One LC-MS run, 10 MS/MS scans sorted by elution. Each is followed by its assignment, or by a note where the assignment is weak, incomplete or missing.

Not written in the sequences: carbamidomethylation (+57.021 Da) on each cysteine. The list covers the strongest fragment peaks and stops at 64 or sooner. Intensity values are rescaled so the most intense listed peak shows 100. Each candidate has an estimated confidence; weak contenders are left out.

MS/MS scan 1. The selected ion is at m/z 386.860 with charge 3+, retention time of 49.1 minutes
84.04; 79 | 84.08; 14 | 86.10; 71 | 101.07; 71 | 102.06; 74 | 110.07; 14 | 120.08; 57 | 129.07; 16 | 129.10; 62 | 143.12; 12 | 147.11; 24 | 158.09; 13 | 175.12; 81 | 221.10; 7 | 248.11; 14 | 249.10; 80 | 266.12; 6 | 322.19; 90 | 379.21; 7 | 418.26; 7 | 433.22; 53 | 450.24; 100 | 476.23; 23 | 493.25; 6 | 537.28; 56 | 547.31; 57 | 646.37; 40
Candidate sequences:
1. QHLNESQFR	secure
Backbone bonds with an ion: 7 of 8 | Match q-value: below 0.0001 | Protein match: Transaldolase (tal, Q88KX1)
Explained peaks: {"84.04": "immonium E-H2O", "86.10": "immonium L/I", "101.07": "a1", "102.06": "immonium E", "110.07": "immonium H", "120.08": "immonium F", "158.09": "y1-NH3", "175.12": "y1", "248.11": "b2-H2O", "249.10": "b2-NH3", "266.12": "b2", "322.19": "y2", "379.21": "b3", "433.22": "y3-NH3", "450.24": "y3", "476.23": "b4-NH3", "493.25": "b4", "537.28": "y4"}

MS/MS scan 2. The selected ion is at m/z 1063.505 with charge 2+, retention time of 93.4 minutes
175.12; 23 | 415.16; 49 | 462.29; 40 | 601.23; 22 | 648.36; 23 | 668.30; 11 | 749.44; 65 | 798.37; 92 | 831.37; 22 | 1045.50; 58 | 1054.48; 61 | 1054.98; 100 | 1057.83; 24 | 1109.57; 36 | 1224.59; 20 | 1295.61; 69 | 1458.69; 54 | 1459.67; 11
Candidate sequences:
1. TSGVADHYADNDEHALAIAR	uncertain
2. TSGVADHYADNDEHALALAR	uncertain
The I/L forms fit the peaks equally well.
Explained peaks under the best match: {"175.12": "y1", "668.30": "b7", "798.37": "y14++", "831.37": "b8", "1054.48": "prec-H2O++", "1054.98": "prec-NH3++", "1109.57": "y10", "1224.59": "y11", "1295.61": "y12", "1458.69": "y13"}

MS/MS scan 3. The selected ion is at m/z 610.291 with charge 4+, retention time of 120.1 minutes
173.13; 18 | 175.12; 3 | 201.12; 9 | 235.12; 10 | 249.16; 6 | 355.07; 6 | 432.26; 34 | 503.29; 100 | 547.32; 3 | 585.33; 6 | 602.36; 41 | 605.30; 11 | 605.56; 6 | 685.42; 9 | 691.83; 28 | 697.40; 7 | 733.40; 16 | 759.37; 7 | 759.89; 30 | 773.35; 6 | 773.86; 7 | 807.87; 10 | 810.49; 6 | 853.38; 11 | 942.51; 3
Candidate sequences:
1. TVDGLKTGHTDEAGYCMVASAVR	probable
Backbone bonds with an ion: 7 of 22 | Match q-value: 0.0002 | Protein match: serine-type D-Ala-D-Ala carboxypeptidase (dacA, Q88DM2)
Explained peaks: {"173.13": "a2", "175.12": "y1", "201.12": "b2", "432.26": "y4", "503.29": "y5", "585.33": "y6-NH3", "602.36": "y6", "691.83": "b14++", "733.40": "y7", "853.38": "b16++"}

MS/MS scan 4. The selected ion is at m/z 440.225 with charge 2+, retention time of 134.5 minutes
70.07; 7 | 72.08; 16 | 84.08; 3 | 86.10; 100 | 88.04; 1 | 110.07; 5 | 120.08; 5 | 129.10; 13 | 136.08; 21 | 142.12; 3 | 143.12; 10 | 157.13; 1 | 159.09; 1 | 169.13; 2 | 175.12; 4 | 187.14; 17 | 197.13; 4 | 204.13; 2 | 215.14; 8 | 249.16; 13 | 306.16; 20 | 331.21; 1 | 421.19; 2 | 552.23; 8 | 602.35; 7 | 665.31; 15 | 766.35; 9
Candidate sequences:
1. LTLMDMR	secure
Backbone bonds with an ion: 6 of 6 | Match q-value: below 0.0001 | Protein match: Transcriptional regulator, GntR family (PP_2254, Q88KN6)
Explained peaks: {"86.10": "immonium L/I", "88.04": "immonium D", "175.12": "y1", "187.14": "a2", "197.13": "b2-H2O", "215.14": "b2", "306.16": "y2", "421.19": "y3", "552.23": "y4", "665.31": "y5", "766.35": "y6"}

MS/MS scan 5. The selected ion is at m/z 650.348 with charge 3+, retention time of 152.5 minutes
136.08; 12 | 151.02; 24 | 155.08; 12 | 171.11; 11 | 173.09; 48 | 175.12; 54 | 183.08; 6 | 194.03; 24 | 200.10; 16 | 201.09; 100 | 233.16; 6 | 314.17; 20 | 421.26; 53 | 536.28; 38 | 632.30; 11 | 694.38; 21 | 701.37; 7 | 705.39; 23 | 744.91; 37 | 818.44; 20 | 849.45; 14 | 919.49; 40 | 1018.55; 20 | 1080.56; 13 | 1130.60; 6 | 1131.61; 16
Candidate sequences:
1. AELFTAGQLVDVTGQSKGK	probable
Backbone bonds with an ion: 7 of 18 | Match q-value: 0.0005 | Protein match: Large ribosomal subunit protein uL3 (rplC, Q88QN5)
Explained peaks: {"173.09": "a2", "183.08": "b2-H2O", "201.09": "b2", "314.17": "b3", "694.38": "y14++", "705.39": "y7", "744.91": "y15++", "818.44": "y16++", "919.49": "y9", "1018.55": "y10"}

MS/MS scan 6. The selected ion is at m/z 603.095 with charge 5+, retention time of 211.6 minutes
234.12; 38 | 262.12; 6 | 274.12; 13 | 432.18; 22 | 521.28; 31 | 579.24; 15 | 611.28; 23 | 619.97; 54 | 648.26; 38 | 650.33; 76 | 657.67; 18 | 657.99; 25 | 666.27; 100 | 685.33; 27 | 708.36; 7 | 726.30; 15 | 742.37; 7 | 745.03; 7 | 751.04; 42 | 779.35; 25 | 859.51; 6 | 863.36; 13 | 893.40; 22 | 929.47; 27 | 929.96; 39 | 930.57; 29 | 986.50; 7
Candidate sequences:
1. KGDYDSINFINNFLHQIKHDGTYDR at M+1	favoured
2. KGDYDSLNFIDNFLHQIKHDGTYDR	outside chance
More than one sequence is compatible with the scan.
Explained peaks under the best match: {"234.12": "int(NF-CO)", "262.12": "int(NF)", "432.18": "y7++", "579.24": "b5", "611.28": "y5", "619.97": "y15+++", "648.26": "b6-H2O", "657.67": "y16+++", "657.99": "y16+++ iso1", "666.27": "b6", "685.33": "y11++", "726.30": "y6", "779.35": "b7", "863.36": "y7", "893.40": "b8"}

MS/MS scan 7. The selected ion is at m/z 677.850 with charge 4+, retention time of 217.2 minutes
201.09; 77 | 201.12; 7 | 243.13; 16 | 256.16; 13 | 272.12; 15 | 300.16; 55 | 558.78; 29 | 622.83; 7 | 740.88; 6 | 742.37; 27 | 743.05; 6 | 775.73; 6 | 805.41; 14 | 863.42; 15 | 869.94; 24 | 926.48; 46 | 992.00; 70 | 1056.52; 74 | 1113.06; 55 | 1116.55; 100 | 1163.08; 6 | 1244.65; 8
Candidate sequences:
1. LAAEVLEMIEEHVKPGVTTEELDR	probable
Backbone bonds with an ion: 11 of 23 | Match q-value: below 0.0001 | Protein match: Methionine aminopeptidase (map, Q88MI1)
Explained peaks: {"201.09": "int(AE)", "201.12": "int(VT)", "243.13": "int(LE)", "256.16": "b3", "272.12": "int(AAE)", "300.16": "int(AEV)", "558.78": "y10++", "622.83": "y11++", "740.88": "y13++", "742.37": "y19+++", "805.41": "y14++", "863.42": "y7", "869.94": "y15++", "926.48": "y16++", "992.00": "y17++", "1056.52": "y18++", "1113.06": "y19++", "1116.55": "y10", "1244.65": "y11"}

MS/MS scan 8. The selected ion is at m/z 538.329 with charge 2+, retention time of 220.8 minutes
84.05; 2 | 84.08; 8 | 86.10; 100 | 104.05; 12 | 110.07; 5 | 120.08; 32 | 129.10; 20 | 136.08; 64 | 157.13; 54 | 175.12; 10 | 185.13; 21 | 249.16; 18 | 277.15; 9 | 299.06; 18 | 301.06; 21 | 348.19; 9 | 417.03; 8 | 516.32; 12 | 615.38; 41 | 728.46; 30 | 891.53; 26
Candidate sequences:
1. ALYLVDLLR	secure
Backbone bonds with an ion: 5 of 8 | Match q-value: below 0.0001 | Protein match: Uncharacterized protein (PP_2984, Q88IL5)
Explained peaks: {"86.10": "immonium L/I", "136.08": "immonium Y", "157.13": "a2", "175.12": "y1", "185.13": "b2", "249.16": "int(LY-CO)", "277.15": "int(LY)", "348.19": "b3", "516.32": "y4", "615.38": "y5", "728.46": "y6", "891.53": "y7"}

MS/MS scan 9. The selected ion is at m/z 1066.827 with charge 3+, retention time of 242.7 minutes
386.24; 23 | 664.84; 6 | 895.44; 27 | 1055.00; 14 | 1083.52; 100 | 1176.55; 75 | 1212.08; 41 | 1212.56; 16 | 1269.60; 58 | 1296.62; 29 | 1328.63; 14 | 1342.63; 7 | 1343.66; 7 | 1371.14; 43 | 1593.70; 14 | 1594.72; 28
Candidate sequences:
1. GVDWGFNAWGGFDGGLYAPWNRDEELAAK	probable
Backbone bonds with an ion: 9 of 28 | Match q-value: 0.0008 | Protein match: Agmatine deiminase (aguA, Q88R68)
Explained peaks: {"664.84": "y11++", "895.44": "y16++", "1055.00": "y19++", "1083.52": "y20++", "1176.55": "y21++", "1212.08": "y22++", "1212.56": "b22++", "1342.63": "y24++", "1371.14": "y25++"}

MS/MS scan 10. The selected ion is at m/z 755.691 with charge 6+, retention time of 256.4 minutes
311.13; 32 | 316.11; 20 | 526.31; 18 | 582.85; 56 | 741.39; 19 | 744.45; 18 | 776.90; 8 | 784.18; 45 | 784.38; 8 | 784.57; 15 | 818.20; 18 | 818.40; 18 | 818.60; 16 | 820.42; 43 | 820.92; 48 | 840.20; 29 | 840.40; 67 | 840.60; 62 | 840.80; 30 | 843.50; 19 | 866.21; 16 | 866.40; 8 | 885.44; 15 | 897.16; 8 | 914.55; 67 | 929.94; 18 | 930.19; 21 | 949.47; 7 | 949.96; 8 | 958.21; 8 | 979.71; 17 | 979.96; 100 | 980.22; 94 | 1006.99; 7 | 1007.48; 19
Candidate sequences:
1. DAEQAVSLMMHHMDHIDSKLNLDEESASDDLHAVFSHLLK	probable
Backbone bonds with an ion: 11 of 39 | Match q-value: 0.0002 | Protein match: Transcriptional regulator, GntR family (PP_4283, Q88F16)
Explained peaks: {"316.11": "b3", "526.31": "y9++", "582.85": "y10++", "741.39": "y13++", "744.45": "y6", "776.90": "y14++", "820.42": "y15++", "820.92": "y15++ iso1", "843.50": "y7", "914.55": "y8", "949.47": "y17++", "1006.99": "y18++"}

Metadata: Sample: Pseudomonas putida KT2440. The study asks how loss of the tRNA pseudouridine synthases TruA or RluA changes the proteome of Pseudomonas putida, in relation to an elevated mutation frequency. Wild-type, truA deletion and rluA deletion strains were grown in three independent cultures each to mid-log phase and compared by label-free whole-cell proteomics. Conditions of this sample: strain: PaW85 (KT2440 isogenic); material: whole cells; genotype: truA deletion; medium: M9 glucose + casamino acids; time: mid-log phase. Proteins were digested with trypsin. Mass spectrometer used: LTQ Orbitrap XL.